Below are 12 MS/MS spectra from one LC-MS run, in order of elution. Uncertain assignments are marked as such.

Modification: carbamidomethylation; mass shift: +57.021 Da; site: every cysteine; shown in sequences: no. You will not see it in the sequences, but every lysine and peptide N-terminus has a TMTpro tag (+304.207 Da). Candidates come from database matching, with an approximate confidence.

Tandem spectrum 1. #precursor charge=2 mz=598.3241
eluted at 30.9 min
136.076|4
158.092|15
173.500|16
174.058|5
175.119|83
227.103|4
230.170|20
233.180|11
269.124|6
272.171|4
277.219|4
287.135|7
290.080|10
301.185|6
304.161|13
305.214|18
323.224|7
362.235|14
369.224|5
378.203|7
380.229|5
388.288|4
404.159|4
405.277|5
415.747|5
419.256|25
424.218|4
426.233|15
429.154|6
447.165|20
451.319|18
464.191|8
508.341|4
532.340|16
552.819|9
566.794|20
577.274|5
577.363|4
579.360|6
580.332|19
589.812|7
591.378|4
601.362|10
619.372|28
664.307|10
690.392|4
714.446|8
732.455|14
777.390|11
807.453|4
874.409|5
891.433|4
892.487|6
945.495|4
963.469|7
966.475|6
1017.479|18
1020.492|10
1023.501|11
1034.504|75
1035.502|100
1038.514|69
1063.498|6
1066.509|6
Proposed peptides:
1. NLSLCER (99%)
Fragment annotation:
y1-NH3	158.09
y1	175.12
y2-NH3	287.14
y2	304.16
whole tag	305.21
b1	419.26
y3-NH3	447.17
y3	464.19
b2	532.34
y4	577.27
prec-NH3 2+	589.81
a3	591.38
b3-H2O	601.36
b3	619.37
y5	664.31
b4-H2O	714.45
b4	732.46
y6	777.39
b5	892.49

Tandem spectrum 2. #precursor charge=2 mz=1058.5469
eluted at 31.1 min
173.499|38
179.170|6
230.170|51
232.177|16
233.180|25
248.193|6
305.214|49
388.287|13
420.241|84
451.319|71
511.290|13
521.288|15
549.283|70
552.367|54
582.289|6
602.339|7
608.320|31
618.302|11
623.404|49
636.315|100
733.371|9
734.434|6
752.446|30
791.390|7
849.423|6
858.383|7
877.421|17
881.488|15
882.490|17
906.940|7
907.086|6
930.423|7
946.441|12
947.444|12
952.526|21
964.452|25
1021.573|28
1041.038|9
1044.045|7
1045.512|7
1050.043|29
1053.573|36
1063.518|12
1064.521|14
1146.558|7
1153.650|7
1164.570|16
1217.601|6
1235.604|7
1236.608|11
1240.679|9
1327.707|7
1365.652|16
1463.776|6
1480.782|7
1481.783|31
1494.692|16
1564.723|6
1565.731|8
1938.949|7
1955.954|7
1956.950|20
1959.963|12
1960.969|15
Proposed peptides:
1. DESPGSSVTAEEATK (99%)
Fragment annotation:
whole tag	305.21
b1	420.24
y1	451.32
a2	521.29
b2	549.28
y2	552.37
a3	608.32
b3-H2O	618.30
y3	623.40
b3	636.32
b4	733.37
y4-H2O	734.43
y4	752.45
a6	849.42
b6	877.42
y5	881.49
y5 isotope	882.49
b7-H2O	946.44
b7-H2O isotope	947.44
y6	952.53
b7	964.45
b8-H2O	1045.51
prec-NH3 2+	1050.04
y7	1053.57
b8	1063.52
b8 isotope	1064.52
b9-H2O	1146.56
b9	1164.57
b10-H2O	1217.60
b10	1235.60
y12	1480.78
b13	1564.72
b13 isotope	1565.73

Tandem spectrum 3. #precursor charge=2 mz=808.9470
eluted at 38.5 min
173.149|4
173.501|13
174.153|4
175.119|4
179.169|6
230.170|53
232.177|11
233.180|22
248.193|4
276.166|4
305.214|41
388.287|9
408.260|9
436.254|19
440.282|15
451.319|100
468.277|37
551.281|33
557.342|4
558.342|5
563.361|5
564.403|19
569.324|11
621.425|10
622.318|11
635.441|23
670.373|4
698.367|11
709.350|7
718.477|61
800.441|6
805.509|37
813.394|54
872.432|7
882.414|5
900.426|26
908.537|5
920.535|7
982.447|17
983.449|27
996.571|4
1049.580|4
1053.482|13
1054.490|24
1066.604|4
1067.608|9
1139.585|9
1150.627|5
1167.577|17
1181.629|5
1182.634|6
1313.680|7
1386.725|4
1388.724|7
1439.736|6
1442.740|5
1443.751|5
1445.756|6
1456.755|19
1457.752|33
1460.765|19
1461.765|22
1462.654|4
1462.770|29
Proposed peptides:
1. MDASTGDAIK (99%)
Fragment annotation:
whole tag	305.21
a1	408.26
b1	436.25
y1	451.32
b2	551.28
y2	564.40
b3	622.32
y3	635.44
b4	709.35
y6	908.54
b7	982.45
y8-NH3	1049.58
b8	1053.48
y8	1066.60
y9	1181.63
y9 isotope	1182.63

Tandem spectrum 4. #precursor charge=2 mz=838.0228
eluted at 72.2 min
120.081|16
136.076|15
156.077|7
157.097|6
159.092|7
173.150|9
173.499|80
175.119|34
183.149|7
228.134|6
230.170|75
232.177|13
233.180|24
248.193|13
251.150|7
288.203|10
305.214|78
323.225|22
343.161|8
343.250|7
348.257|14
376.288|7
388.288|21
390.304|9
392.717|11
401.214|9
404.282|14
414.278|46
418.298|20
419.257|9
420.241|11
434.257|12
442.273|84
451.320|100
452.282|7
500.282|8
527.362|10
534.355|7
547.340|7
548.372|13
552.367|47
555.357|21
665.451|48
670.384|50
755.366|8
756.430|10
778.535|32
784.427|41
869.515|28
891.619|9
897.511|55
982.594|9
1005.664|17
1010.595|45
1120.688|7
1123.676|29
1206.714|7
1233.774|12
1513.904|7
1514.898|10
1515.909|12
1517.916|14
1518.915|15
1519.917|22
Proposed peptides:
1. HLDNLLLTK (99%)
Fragment annotation:
int(NL)	228.13
whole tag	305.21
int(LDN)	343.16
b4 2+	392.72
a1	414.28
b1	442.27
y1	451.32
a2	527.36
y2-H2O	534.36
y2	552.37
b2	555.36
y3	665.45
b3	670.38
a4	756.43
y4	778.54
b4	784.43
a5	869.52
y5	891.62
b5	897.51
a6	982.59
y6	1005.66
b6	1010.60
y7	1120.69
b7	1123.68
b8-H2O	1206.71
y8	1233.77

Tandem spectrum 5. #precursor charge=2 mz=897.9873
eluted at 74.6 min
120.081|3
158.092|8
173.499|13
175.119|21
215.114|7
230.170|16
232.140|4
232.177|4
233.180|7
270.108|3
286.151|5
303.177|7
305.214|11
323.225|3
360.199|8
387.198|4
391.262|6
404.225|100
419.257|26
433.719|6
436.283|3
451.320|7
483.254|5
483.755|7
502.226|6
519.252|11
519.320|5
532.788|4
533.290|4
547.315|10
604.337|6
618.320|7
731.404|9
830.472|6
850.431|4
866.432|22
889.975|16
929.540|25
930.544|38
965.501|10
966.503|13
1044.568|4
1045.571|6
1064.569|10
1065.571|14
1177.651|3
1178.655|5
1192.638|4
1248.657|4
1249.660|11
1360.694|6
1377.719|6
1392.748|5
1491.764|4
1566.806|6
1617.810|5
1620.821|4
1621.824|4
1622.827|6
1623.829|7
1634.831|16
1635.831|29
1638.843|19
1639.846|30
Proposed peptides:
1. NQGFDVVLVDTAGR (99%)
Fragment annotation:
imm(F)	120.08
y1-NH3	158.09
y1	175.12
y2-NH3	215.11
y2	232.14
y3-NH3	286.15
y3	303.18
whole tag	305.21
y4-NH3	387.20
a1	391.26
y4	404.23
b1	419.26
y5-NH3	502.23
y5	519.25
a2	519.32
b2	547.32
b3	604.34
y6	618.32
y7	731.40
y8	830.47
b5	866.43
y9	929.54
b6	965.50
y10	1044.57
b7	1064.57
b8	1177.65
y12	1248.66

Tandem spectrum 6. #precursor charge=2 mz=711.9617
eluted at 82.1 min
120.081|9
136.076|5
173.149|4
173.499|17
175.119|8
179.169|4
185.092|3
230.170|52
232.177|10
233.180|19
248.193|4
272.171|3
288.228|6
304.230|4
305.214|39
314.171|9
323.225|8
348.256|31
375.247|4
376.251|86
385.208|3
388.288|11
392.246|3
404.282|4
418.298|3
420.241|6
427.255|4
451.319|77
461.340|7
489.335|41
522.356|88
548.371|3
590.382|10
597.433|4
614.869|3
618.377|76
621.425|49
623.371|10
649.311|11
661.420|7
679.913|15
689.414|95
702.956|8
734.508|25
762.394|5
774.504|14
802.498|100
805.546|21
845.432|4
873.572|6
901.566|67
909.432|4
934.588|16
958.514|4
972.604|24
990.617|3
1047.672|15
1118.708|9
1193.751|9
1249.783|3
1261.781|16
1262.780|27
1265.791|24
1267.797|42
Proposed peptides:
1. ALEALVAK (99%)
Fragment annotation:
whole tag	305.21
int(LEA)	314.17
a1	348.26
b1	376.25
int(LEAL)	427.26
y1	451.32
a2	461.34
b2	489.34
y2	522.36
a3	590.38
b3	618.38
y3	621.43
a4	661.42
b4	689.41
prec-H2O 2+	702.96
y4	734.51
a5	774.50
b5	802.50
y5	805.55
a6	873.57
b6	901.57
y6	934.59
b7	972.60
y7	1047.67

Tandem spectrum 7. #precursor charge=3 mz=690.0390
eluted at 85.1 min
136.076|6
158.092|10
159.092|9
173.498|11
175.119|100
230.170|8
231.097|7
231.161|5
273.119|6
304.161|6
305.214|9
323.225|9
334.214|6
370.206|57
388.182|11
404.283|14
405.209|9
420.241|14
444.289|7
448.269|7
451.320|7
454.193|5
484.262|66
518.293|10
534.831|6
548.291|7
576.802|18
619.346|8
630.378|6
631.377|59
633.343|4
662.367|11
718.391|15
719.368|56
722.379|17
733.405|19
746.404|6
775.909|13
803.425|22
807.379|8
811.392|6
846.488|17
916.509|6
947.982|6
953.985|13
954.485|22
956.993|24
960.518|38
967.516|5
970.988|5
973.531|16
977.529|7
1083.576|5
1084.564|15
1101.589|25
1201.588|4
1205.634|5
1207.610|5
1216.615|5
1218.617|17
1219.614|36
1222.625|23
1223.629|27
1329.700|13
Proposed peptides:
1. RYDLDQGLGDLLTER (99%)
Fragment annotation:
imm(Y)	136.08
y1-NH3	158.09
y1	175.12
int(TE)	231.10
b1 2+	231.16
y2	304.16
whole tag	305.21
b3 2+	370.21
y3-NH3	388.18
y3	405.21
b5 2+	484.26
y4	518.29
b6 2+	548.29
b7 2+	576.80
y5	631.38
b8 2+	633.34
b10 2+	719.37
b3-NH3	722.38
y6	746.40
b11 2+	775.91
y7	803.43
y8	916.51
b5	967.52
y9	973.53
y10-H2O	1083.58
y10-NH3	1084.56
y10	1101.59
y11	1216.62
y12	1329.70
Probable second peptide in the scan: DLEALMLDR (2+), giving b3 662.37, y6 718.39, b4 733.41, b5 846.49, y8 960.52, b6 977.53, b8 1205.63

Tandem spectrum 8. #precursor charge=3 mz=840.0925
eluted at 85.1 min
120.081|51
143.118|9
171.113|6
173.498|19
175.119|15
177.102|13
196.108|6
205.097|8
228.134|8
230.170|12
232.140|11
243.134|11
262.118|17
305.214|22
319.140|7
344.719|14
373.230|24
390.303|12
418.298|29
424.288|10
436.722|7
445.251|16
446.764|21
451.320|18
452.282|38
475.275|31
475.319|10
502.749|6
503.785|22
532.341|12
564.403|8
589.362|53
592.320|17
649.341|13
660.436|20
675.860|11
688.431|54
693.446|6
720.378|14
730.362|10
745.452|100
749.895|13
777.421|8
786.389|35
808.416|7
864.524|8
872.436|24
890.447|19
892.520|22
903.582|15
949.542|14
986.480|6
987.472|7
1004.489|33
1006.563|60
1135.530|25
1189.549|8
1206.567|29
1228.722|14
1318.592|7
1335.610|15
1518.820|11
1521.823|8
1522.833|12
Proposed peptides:
1. IGGGVGFGGLEAM(ox)NSMAGFGGVGR (60%)
2. IGGGVGFGGLEAMNSM(ox)AGFGGVGR (25%)
Fragment annotation (top candidate):
imm(F)	120.08
int(GL-CO)	143.12
int(GL)	171.11
y1	175.12
int(GF-CO)	177.10
int(GF)	205.10
int(GGL)	228.13
y2	232.14
int(LE)	243.13
int(GFG)	262.12
whole tag	305.21
int(GFGG)	319.14
a1	390.30
b1	418.30
y5	445.25
b2	475.32
b3	532.34
b4	589.36
y6	592.32
y7	649.34
a5	660.44
b5	688.43
y8	720.38
b6	745.45
a7	864.52
b7	892.52
b8	949.54
b9	1006.56
y12-CH4SO	1135.53
y13-CH4SO	1206.57
y14-CH4SO	1335.61

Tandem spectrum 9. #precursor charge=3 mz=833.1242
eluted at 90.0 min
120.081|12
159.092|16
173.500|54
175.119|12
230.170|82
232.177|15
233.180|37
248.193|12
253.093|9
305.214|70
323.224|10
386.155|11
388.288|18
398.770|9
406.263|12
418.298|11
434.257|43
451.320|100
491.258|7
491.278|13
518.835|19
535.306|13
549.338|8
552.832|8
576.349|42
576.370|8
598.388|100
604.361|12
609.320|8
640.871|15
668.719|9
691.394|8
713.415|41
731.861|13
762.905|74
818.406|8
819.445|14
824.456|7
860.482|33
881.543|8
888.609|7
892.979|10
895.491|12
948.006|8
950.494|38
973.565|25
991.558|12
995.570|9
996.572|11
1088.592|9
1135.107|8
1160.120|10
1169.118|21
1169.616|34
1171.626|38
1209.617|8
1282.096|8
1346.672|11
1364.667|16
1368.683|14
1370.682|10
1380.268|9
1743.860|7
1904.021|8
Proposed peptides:
1. EGLKDEEDLFDFK (99%)
Fragment annotation:
imm(F)	120.08
whole tag	305.21
a1	406.26
b1	434.26
y1	451.32
b2	491.28
b4 2+	518.84
b5 2+	576.35
a3	576.37
y2	598.39
b3	604.36
y7 2+	609.32
b6 2+	640.87
y3	713.42
b8 2+	762.91
b9 2+	819.45
y4	860.48
b10 2+	892.98
b11 2+	950.49
y5	973.57
y6	1088.59
y8	1346.67

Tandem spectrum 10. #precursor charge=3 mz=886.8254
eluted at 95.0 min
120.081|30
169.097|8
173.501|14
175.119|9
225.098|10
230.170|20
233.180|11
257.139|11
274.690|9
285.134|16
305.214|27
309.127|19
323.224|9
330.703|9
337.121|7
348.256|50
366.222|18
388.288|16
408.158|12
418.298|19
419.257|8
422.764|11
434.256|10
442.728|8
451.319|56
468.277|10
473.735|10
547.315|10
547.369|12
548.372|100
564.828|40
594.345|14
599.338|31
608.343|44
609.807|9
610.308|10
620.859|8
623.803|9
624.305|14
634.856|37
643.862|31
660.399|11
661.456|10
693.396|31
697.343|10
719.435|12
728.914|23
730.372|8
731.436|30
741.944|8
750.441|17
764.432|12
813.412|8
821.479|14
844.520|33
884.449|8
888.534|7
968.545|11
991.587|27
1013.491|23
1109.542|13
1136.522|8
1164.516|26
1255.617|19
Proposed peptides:
1. NQLALFHSAVAAYFAGNQK (99%)
Fragment annotation:
imm(F)	120.08
int(HS)	225.10
int(FH-CO)	257.14
int(FH)	285.13
whole tag	305.21
b1	419.26
y1	451.32
b2	547.32
b7 2+	564.83
b8-H2O 2+	599.34
b8 2+	608.34
b9-H2O 2+	634.86
b9 2+	643.86
b3	660.40
b10 2+	693.40
b11 2+	728.91
b4	731.44
y4	750.44
b12 2+	764.43
y5	821.48
b5	844.52
y6	968.55
b6	991.59

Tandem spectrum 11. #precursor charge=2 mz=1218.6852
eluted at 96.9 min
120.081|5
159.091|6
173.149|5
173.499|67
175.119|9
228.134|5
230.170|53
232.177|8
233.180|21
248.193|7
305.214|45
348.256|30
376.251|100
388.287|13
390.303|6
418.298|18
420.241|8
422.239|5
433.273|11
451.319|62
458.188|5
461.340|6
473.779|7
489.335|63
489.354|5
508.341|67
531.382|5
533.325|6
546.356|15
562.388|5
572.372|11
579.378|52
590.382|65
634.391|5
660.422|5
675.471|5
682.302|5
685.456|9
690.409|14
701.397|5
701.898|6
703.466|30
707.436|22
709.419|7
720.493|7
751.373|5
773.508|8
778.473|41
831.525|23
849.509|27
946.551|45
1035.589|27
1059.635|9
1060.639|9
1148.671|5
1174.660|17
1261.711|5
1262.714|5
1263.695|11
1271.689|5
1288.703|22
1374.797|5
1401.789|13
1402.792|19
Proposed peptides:
1. ALTLQDLDNIWAAQAGK (99%)
Fragment annotation:
imm(W)	159.09
int(NI)	228.13
whole tag	305.21
a1	348.26
b1	376.25
y1	451.32
int(DLDN)	458.19
a2	461.34
b2	489.34
y2	508.34
a3	562.39
b3-H2O	572.37
y3	579.38
b3	590.38
a4	675.47
b4-H2O	685.46
y4-NH3	690.41
b4	703.47
y4	707.44
y5	778.47
b5	831.53
y6	849.51
b6	946.55
y7	1035.59
b7	1059.64
b7 isotope	1060.64
y8	1148.67
b8	1174.66
y9	1262.71
b9-NH3	1271.69
b9	1288.70
b10	1401.79
b10 isotope	1402.79

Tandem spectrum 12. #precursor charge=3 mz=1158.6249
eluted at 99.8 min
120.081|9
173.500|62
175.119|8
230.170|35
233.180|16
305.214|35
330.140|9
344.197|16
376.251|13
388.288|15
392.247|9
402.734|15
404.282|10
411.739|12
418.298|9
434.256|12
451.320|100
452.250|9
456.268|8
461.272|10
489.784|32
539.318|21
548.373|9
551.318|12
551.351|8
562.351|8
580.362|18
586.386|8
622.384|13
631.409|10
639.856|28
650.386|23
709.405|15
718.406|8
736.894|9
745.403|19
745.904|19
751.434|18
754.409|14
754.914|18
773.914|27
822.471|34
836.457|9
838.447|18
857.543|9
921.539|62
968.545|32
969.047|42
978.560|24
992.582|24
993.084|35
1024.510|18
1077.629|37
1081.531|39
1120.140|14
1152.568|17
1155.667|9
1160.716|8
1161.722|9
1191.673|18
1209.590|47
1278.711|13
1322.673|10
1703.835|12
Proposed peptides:
1. M(ox)VVTAVGVNSQTGIIFTLLGAGGEEEEK (99%)
Fragment annotation:
imm(F)	120.08
whole tag	305.21
int(NSQ)	330.14
y1	451.32
b1	452.25
b2	551.32
y2-H2O	562.35
y2	580.36
b3-CH4SO	586.39
b3	650.39
y3	709.41
b4	751.43
b5	822.47
y4	838.45
b6-CH4SO	857.54
b6	921.54
b7	978.56
y6	1024.51
b8	1077.63
y7	1081.53
y8	1152.57
b9	1191.67
y9	1209.59
b10	1278.71
y10	1322.67

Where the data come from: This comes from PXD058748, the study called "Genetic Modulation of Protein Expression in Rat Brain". Organism of origin: Rattus norvegicus. Experimental condition: material: whole brain. Digestion: trypsin. Fragmentation: HCD; instrument: Orbitrap Fusion.